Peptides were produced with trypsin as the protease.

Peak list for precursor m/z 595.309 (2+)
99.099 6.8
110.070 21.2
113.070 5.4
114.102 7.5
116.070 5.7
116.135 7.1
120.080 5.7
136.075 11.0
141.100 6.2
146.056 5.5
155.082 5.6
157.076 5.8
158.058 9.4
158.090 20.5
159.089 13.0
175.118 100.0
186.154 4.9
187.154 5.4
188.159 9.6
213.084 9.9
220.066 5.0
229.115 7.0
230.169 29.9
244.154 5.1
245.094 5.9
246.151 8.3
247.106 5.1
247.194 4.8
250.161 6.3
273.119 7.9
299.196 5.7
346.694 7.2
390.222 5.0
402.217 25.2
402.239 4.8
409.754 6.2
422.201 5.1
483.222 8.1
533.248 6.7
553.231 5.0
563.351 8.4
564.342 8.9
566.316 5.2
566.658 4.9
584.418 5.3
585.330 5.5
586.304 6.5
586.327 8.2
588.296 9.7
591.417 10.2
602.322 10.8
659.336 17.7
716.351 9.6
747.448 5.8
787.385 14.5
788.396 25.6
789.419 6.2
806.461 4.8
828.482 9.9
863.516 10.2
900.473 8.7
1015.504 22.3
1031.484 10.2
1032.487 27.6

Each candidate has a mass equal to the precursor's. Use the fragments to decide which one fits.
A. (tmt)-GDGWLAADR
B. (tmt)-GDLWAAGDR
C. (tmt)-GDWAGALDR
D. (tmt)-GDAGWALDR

Option C. Matches among the b and y ions: 5 for A, 5 for B, 10 for C and 7 for D.

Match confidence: 99%
Fragment ions:
y1	175.118
y6	602.322
y7	788.396
b2	402.217
b3	588.296
b4	659.336
b5	716.351
b6	787.385
b7	900.473
b8	1015.504
y1-NH3	158.090
y2-NH3	273.119
precursor-H2O^2+	586.304
int. LD	229.115
imm(W)	159.089
whole tag	230.169